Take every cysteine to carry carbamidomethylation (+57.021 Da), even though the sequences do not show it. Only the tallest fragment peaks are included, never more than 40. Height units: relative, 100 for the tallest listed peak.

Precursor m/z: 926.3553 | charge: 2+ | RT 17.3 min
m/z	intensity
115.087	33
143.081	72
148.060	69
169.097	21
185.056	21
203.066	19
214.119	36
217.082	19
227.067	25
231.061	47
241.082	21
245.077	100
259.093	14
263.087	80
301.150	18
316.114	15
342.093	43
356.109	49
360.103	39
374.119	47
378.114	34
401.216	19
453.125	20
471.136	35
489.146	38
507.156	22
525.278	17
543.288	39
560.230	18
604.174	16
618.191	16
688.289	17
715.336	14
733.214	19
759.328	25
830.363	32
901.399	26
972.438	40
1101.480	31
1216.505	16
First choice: AAASK[+114.0429]GDDAAEDEEDDE
Certainty: near certain, 99%
Mods: a diglycine remnant of ubiquitin on K5 | Precursor mass error: +1.9 ppm | Matched intensity: 80% | Cleavages seen: 14 of 16 | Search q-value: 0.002 | Species: Phaffia rhodozyma | Measured neutral mass: 1850.696 Da | Specificity: one end was not made by the enzyme
Fragment matches: [(115.087, "a2+"), (143.081, "b2+"), (148.060, "y1+"), (203.066, "internal DD-CO"), (214.119, "b3+"), (231.061, "internal DD"), (241.082, "internal EE-H2O"), (245.077, "y2-H2O+"), (259.093, "internal EE"), (263.087, "y2+"), (301.150, "b4+"), (316.114, "internal AED"), (356.109, "internal EDE-H2O"), (360.103, "y3-H2O+"), (374.119, "internal EDE"), (378.114, "y3+"), (401.216, "internal ASK[+114.0429]"), (489.146, "y4-H2O+"), (507.156, "y4+"), (525.278, "b5-H2O+"), (543.288, "b5+"), (618.191, "y5-H2O+"), (715.336, "b7+"), (733.214, "y6-H2O+"), (830.363, "b8+"), (901.399, "b9+"), (972.438, "b10+"), (1101.480, "b11+"), (1216.505, "b12+")]

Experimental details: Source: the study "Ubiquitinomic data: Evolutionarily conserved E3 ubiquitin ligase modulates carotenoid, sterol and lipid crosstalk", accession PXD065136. Taxon: Phaffia rhodozyma. Protein digestion was performed with trypsin. Mass spectrometer: Q Exactive HF-X. Fragmentation method: HCD.